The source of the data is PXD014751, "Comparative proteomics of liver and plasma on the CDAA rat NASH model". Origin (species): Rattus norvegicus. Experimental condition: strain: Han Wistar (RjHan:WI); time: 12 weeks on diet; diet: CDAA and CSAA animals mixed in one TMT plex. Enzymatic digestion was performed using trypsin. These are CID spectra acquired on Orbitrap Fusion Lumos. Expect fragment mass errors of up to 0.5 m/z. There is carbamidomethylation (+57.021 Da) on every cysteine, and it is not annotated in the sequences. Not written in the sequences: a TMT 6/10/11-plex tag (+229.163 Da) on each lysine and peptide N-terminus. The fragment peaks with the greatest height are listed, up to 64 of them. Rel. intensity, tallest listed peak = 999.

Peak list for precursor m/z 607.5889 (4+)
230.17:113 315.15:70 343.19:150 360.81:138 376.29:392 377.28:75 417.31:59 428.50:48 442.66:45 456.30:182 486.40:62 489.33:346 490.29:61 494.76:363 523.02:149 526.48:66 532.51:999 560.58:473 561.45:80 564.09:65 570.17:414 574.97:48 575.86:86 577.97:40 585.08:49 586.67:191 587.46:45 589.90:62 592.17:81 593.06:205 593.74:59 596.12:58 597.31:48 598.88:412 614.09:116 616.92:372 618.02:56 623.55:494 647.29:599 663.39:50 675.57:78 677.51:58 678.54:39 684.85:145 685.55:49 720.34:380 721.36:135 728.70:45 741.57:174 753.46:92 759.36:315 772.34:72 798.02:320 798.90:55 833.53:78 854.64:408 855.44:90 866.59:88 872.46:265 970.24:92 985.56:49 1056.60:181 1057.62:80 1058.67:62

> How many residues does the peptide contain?
Residues: 19.

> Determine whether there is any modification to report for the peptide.
Nope.

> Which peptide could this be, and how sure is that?
ISIFGHSMGGHGALICALK, confident

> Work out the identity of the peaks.
532.51 [b14(3+)] | 647.29 [b17(3+)] | 623.55 [b16(3+)] | 570.17 [b15(3+)] | 854.64 [b15(2+)] | 376.29 [y1] | 720.34 [y4] | 494.76 [b13(3+)] | 489.33 [y2] | 798.02 [b14(2+)] | 1056.60 [y8-H2O] | 741.57 [b13(2+)] | 343.19 [b1] | 684.85 [b18(3+)] | 360.81 [y4(2+)] | 721.36 [y4 iso1] | 970.24 [b17(2+)] | 833.53 [y5] | 377.28 [y1 iso1] | 772.34 [y13(2+)] | 315.15 [a1] | 490.29 [y2 iso1] | 417.31 [y5(2+)] | 677.51 [b11(2+)] | 663.39 [y11(2+)]

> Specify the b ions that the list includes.
b1, b11, b13, b14, b15, b16, b17 and b18.